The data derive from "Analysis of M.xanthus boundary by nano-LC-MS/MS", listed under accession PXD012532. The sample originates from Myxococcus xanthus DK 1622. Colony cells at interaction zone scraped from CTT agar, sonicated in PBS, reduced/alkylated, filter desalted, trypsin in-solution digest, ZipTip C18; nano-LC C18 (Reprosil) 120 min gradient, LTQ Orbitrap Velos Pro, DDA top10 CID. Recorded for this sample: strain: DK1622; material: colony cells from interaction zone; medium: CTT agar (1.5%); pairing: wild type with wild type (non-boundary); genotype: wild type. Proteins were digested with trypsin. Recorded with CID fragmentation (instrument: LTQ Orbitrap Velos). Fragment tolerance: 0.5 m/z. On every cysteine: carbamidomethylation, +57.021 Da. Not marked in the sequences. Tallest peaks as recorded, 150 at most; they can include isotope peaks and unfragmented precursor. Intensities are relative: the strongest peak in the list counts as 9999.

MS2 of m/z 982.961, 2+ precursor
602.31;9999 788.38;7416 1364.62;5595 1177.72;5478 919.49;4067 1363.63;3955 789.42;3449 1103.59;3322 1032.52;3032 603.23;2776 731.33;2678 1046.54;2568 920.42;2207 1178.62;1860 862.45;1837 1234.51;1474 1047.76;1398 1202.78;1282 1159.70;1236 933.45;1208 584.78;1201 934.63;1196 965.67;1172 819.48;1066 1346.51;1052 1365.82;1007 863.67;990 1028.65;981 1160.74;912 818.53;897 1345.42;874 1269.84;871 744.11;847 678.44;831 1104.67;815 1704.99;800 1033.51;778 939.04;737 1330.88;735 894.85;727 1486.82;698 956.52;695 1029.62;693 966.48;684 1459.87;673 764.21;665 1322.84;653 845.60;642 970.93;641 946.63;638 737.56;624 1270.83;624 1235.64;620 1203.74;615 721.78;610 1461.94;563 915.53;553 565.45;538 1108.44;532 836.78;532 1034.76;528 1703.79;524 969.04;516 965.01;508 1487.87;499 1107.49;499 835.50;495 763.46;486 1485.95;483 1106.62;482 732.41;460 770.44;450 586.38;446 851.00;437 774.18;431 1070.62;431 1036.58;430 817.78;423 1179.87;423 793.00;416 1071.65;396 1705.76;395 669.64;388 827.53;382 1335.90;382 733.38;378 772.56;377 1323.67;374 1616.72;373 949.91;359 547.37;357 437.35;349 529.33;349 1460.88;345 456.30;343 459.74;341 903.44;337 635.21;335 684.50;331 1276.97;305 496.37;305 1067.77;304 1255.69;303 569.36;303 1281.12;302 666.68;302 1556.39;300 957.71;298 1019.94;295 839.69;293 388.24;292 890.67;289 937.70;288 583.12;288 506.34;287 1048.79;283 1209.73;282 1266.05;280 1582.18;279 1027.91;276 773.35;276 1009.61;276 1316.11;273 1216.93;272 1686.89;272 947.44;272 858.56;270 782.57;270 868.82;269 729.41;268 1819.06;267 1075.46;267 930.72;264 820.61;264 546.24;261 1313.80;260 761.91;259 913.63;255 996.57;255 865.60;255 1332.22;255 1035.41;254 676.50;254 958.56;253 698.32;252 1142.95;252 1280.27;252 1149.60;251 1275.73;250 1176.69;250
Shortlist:
1. AADTFEQVALMGEPGWSR: very strong
Chemical formula: C86H129N23O28S
Calculated mass: 1963.9098 Da
Explained intensity: 53%
From protein: Tetratricopeptide repeat protein (MXAN_0945, Q1DDR7)
Protein positions: 173-190
Residues the ladder does not order: A1-F5, P14-W16, S17-R18
Fragment matches: 506.34 is b5 | 602.31 is y5 | 603.23 is y5 M+1 | 635.21 is b6 | 731.33 is y6 | 732.41 is y6 M+1 | 763.46 is b7 | 788.38 is y7 | 789.42 is y7 M+1 | 862.45 is b8 | 915.53 is b9-H2O | 919.49 is y8 | 920.42 is y8 M+1 | 933.45 is b9 | 1028.65 is b10-H2O | 1029.62 is b10-H2O M+1 | 1032.52 is y9 | 1033.51 is y9 M+1 | 1046.54 is b10 | 1103.59 is y10 | 1104.67 is y10 M+1 | 1149.60 is a11 | 1159.70 is b11-H2O | 1160.74 is b11-H2O M+1 | 1177.72 is b11 | 1178.62 is b11 M+1 | 1202.78 is y11 | 1203.74 is y11 M+1 | 1234.51 is b12 | 1235.64 is b12 M+1 | 1363.63 is b13 | 1703.79 is b16